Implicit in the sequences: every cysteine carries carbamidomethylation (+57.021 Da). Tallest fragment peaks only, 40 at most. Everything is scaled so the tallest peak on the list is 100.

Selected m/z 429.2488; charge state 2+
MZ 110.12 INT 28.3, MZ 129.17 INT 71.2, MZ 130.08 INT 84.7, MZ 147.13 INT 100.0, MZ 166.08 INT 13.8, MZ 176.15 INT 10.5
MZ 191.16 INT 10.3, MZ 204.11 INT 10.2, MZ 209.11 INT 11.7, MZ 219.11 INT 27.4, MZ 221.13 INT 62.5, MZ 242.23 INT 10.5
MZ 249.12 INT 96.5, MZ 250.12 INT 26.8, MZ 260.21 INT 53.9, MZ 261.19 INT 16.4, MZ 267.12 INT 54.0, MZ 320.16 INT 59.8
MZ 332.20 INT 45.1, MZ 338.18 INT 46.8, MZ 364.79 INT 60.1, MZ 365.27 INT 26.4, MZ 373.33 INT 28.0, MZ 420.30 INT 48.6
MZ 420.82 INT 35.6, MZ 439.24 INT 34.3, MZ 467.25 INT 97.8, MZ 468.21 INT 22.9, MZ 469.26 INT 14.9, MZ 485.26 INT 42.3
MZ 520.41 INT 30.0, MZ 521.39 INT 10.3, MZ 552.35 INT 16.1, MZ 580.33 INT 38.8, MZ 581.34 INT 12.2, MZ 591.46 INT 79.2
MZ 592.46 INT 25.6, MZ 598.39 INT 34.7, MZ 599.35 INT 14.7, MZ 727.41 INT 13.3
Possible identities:
  EHAFLLK, 99%
Mods: none
Chemical formula: C41H64N10O10
Calculated monoisotopic mass: 856.4807 Da
Precursor mass error: +2.7 ppm
Intensity explained: 70%
Bonds covered: 6 of 6
Protein match: Elongation factor 1-alpha (tuf, A9A3J8)
Order taken from the database: none
Peak identities:
110.12  imm(H)
129.17  y1-H2O
147.13  y1
242.23  y2-H2O
249.12  b2-H2O
260.21  y2
267.12  b2
320.16  b3-H2O
338.18  b3
364.79  y6++
373.33  y3
420.30  precursor-H2O++
467.25  b4-H2O
468.21  b4-H2O isotope
485.26  b4
520.41  y4
521.39  y4 isotope
580.33  b5-H2O
581.34  b5-H2O isotope
591.46  y5
592.46  y5 isotope
598.39  b5
599.35  b5 isotope

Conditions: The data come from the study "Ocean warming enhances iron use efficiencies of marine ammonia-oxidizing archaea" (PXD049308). The sample analysed here came from Nitrosopumilus maritimus SCM1. The sample: strain: SCM1; material: whole cells; medium: trace metal clean medium with 1 mM ammonia. The proteins had been digested by trypsin. The experiment used Orbitrap Fusion as its mass spectrometer. Fragment tolerance: 0.5 m/z.